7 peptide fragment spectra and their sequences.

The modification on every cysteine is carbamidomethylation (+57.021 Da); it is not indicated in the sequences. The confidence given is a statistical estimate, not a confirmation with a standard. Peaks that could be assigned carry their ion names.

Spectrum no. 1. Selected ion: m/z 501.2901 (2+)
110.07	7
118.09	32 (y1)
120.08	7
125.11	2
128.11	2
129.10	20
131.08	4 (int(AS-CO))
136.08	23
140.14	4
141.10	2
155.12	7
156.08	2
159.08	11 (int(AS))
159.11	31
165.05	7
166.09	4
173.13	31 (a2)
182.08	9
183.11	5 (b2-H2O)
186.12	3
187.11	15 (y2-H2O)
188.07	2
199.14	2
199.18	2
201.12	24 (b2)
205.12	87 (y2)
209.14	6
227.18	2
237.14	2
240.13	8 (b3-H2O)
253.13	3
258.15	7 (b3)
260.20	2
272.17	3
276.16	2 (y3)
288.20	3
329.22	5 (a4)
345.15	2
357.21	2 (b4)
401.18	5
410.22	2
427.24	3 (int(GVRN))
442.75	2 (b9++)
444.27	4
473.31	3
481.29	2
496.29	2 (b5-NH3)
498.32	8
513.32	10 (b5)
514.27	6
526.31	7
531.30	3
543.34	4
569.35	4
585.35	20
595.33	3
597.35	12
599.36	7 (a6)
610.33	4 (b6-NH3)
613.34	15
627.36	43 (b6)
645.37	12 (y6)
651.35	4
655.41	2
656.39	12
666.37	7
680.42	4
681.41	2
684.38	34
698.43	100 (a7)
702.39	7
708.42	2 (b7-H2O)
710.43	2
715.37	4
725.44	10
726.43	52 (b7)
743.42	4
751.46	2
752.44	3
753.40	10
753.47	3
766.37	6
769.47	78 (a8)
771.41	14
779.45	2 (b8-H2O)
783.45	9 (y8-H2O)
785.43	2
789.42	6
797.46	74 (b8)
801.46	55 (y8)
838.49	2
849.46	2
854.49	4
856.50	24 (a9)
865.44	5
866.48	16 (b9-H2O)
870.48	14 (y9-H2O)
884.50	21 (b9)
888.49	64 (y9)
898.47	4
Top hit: LSGVRNVASV (confidence 99%)
Molecular formula: C42H76N14O14 | Matched intensity: 67% | Organism: Caenorhabditis elegans | Observed mass: 1000.566 Da | Order not shown by the fragments: none

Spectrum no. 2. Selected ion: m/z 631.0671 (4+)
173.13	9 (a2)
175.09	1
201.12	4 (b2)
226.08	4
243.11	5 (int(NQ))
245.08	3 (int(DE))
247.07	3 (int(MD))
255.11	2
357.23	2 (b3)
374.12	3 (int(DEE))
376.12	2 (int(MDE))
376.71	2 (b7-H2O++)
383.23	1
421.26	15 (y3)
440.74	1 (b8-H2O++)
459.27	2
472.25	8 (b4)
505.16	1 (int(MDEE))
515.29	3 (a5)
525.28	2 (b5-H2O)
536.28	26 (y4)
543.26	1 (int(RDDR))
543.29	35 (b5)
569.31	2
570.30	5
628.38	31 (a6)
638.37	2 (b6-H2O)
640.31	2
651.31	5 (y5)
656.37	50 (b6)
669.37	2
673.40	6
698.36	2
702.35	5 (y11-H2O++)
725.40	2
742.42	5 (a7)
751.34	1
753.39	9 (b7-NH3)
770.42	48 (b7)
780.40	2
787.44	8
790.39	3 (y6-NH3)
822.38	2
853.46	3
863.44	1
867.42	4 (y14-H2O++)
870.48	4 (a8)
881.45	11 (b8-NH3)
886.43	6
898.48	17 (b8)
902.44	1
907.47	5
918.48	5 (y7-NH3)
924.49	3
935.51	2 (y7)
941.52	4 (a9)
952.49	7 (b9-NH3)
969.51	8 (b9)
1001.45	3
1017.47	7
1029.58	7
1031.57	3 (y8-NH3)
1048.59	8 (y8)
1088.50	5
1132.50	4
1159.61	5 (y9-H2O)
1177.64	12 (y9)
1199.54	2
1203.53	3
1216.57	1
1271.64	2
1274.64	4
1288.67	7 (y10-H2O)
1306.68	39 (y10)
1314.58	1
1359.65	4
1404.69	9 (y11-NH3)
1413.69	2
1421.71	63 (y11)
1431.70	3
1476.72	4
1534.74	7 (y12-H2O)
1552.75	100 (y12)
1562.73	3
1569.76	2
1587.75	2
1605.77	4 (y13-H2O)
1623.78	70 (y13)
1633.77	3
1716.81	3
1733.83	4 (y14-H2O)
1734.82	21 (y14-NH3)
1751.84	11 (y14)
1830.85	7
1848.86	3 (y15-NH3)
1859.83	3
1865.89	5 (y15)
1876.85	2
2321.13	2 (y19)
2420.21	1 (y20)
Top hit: TVRDALNQAMDEEIKRDDRVF (confidence 99%)
Molecular formula: C105H173N33O37S | Matched intensity: 84% | Organism: Caenorhabditis elegans | Observed mass: 2520.239 Da | Order not shown by the fragments: K15-R16, R19-F21

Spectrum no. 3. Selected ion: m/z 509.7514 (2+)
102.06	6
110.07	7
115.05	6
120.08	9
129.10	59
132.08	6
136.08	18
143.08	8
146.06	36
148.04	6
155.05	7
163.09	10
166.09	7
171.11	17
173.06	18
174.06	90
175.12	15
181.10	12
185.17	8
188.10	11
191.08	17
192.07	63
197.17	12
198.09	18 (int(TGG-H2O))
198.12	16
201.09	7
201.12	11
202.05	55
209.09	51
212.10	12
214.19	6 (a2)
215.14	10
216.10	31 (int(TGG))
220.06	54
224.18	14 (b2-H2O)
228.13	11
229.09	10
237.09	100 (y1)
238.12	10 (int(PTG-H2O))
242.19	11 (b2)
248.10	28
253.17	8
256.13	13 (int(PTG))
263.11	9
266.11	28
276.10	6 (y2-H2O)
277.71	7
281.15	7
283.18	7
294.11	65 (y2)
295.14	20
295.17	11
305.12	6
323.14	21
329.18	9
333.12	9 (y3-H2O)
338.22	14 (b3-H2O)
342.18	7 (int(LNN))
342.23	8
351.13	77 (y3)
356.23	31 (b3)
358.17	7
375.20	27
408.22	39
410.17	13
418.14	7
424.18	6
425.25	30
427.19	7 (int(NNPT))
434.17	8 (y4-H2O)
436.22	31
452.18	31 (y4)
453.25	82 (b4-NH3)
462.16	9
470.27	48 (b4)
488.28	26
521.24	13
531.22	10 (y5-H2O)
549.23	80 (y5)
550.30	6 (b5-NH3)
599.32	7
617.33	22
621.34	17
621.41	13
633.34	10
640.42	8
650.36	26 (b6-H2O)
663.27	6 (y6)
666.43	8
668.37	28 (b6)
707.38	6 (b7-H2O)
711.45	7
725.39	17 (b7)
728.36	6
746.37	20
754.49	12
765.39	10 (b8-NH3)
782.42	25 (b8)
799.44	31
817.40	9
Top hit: KLNNPTGGW[Dioxidation] (confidence 90%)
Molecular formula: C44H67N13O15 | Matched intensity: 39% | Organism: Caenorhabditis elegans | Observed mass: 1017.488 Da | Order not shown by the fragments: K1-L2

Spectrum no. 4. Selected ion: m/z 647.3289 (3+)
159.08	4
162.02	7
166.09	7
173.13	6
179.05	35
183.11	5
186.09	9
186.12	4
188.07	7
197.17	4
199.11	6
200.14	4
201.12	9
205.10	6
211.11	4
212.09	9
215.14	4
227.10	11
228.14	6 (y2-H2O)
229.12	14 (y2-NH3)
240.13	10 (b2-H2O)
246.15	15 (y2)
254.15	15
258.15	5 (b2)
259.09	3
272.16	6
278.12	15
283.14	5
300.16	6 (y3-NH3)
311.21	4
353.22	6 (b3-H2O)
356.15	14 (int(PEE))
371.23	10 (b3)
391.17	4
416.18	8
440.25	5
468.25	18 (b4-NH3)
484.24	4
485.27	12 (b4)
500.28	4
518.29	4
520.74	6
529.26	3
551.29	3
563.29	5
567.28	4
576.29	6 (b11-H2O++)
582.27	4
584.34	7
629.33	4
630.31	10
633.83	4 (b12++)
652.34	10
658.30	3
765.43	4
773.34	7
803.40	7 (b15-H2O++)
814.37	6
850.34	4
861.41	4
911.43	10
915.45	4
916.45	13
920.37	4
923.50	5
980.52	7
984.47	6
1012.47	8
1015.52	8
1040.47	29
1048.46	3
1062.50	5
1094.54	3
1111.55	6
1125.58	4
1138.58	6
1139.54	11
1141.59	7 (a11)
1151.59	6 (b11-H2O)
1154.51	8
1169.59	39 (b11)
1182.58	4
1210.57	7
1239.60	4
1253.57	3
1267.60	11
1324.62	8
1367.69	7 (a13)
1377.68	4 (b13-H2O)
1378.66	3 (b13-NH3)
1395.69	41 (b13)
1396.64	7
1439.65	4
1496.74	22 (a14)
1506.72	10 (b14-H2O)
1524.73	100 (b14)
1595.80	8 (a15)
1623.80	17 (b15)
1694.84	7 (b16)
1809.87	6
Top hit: KELNPEGRSGTPEEVANL (confidence 99%)
Molecular formula: C81H134N24O31 | Matched intensity: 45% | Organism: Caenorhabditis elegans | Observed mass: 1938.965 Da | Order not shown by the fragments: K1-E2, P5-T11, N17-L18

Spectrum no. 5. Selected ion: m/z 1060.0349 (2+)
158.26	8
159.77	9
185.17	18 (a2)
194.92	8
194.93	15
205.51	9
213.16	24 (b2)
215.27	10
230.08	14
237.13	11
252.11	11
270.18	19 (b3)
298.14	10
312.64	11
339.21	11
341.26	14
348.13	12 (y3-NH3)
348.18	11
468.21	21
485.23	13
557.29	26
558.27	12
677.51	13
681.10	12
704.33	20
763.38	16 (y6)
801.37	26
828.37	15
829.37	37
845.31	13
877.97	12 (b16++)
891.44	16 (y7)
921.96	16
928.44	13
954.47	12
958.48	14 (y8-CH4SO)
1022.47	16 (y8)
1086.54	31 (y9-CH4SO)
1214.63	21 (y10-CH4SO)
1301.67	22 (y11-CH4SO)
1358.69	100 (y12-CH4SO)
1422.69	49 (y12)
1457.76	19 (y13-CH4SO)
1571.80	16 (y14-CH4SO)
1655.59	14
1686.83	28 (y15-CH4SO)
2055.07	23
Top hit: LVGVDNVGSKQMQEIRQAM[Oxidation] (confidence 90%)
Molecular formula: C87H151N27O30S2 | Matched intensity: 50% | Organism: Caenorhabditis elegans | Observed mass: 2118.055 Da | Order not shown by the fragments: L1-V2, V4-V7, G8-Q11, E14-R16, Q17-M19

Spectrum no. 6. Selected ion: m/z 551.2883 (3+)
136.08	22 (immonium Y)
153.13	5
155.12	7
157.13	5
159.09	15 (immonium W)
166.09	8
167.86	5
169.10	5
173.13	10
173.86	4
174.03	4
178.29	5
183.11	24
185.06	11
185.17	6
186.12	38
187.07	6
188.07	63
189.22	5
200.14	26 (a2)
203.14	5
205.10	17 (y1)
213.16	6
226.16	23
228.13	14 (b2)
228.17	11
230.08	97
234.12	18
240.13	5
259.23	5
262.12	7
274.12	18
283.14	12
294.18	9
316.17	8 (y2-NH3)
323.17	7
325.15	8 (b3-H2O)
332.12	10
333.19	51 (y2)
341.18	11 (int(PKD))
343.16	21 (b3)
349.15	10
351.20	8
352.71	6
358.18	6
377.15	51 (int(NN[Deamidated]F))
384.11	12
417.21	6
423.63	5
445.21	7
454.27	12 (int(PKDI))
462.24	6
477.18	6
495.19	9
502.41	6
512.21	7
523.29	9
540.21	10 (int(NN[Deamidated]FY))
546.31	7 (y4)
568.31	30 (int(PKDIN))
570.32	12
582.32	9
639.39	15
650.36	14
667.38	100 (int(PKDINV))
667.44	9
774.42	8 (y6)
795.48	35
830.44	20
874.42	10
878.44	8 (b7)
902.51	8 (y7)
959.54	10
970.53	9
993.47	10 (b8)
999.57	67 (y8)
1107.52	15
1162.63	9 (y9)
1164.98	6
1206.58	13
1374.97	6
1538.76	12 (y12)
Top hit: LNN[Deamidated]FYPKDINVKW (confidence 95%)
Molecular formula: C79H114N18O21 | Matched intensity: 42% | Observed mass: 1650.843 Da | Order not shown by the fragments: N10-V11

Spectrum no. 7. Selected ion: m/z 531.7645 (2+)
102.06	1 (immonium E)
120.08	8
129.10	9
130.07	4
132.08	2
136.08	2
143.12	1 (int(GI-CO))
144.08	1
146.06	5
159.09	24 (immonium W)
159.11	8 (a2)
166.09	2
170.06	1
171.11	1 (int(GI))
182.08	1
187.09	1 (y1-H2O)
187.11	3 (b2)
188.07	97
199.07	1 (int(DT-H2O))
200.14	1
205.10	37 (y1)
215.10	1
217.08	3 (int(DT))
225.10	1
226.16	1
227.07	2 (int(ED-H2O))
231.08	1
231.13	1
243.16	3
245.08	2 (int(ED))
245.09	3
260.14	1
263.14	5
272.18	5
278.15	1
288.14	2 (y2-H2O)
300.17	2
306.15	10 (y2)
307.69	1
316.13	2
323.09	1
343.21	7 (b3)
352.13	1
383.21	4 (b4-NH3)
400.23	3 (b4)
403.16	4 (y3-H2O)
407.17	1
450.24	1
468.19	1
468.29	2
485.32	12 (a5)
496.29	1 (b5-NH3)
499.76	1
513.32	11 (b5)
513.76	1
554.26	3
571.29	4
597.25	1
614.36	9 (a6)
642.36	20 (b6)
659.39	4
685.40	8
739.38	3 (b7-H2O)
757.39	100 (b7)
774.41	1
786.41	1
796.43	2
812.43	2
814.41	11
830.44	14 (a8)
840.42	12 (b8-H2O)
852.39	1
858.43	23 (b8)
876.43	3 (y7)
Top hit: SVRGIEDTW (confidence 99%)
Molecular formula: C46H71N13O16 | Matched intensity: 60% | Organism: Caenorhabditis elegans | Observed mass: 1061.514 Da | Order not shown by the fragments: S1-V2

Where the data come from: Sample from Caenorhabditis elegans. Digestion protease: chymotrypsin.